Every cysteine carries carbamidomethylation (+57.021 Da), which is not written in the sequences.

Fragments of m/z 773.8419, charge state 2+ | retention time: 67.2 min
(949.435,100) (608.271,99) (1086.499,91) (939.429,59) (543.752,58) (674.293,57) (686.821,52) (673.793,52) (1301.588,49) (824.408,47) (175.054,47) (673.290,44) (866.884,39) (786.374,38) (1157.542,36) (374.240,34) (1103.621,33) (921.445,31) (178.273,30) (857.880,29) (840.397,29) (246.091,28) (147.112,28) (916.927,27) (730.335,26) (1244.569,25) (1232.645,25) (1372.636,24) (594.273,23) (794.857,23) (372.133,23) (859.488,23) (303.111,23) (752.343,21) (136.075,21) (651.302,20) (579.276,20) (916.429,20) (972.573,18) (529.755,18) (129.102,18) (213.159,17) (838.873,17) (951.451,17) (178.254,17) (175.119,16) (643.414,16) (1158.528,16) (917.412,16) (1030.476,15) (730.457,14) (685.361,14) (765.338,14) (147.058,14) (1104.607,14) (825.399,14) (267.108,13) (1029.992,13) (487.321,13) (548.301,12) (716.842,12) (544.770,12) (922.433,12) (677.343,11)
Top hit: (+43.01)-MAGSAFDFENMKR
How sure: 0.90
Chemical formula: C65H99N19O21S2
Calculated monoisotopic mass: 1545.6704 Da
Precursor error: -0.8 ppm
Intensity explained: 36%
Bond coverage: 10 of 12
From protein: Rab GDP dissociation inhibitor alpha (Gdi1, P50396)
Residues: 424-436
Taxon: Mus musculus
Residues the ladder does not order: N10-K12
Peak identities:
- 147.06: a1
- 175.05: b1
- 175.12: y1
- 246.09: b2
- 303.11: b3
- 372.13: b4-18
- 543.75: y8(2+)
- 548.30: y4
- 579.28: y9(2+)
- 651.30: y11(2+)
- 677.34: y5
- 686.82: y12(2+)
- 765.34: prec-17(2+)
- 824.41: y6
- 939.43: y7
- 1086.50: y8
- 1157.54: y9
- 1244.57: y10
- 1301.59: y11
- 1372.64: y12

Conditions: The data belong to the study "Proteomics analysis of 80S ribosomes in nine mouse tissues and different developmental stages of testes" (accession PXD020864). Organism(s): Mus musculus. Experimental condition: material: brain; time: adult; extract: 80S ribosome (monosome) proteins. Cleaved with trypsin. Spectra were acquired by HCD fragmentation; the instrument was Orbitrap Fusion Lumos.